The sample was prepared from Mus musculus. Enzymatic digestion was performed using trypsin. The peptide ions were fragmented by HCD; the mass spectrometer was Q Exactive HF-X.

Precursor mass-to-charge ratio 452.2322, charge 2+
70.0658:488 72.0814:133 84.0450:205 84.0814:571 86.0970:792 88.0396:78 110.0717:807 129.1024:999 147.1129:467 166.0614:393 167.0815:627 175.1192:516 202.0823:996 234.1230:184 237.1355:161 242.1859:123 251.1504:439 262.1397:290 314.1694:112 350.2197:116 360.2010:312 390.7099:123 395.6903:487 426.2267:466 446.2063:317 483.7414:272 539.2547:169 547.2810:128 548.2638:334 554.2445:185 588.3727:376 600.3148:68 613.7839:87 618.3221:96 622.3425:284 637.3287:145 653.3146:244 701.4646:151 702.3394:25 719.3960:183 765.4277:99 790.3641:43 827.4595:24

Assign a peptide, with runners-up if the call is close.
IHVYEDK, firm

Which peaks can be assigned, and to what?
129.1024 is y1-18, 110.0717 is immonium H, 86.0970 is immonium L/I, 84.0814 is immonium K-17, 395.6903 is y6^2, 147.1129 is y1, 251.1504 is b2, 262.1397 is y2, 653.3146 is y5, 84.0450 is immonium E-18, 554.2445 is y4, 72.0814 is immonium V, 350.2197 is b3, 88.0396 is immonium D

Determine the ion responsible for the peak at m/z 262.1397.
The peak at m/z 262.1397 is y2: the last 2 residues (DK), charge 1+.

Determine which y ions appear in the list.
y1, y2, y4, y5 and y6.

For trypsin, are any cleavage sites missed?
Count: 0.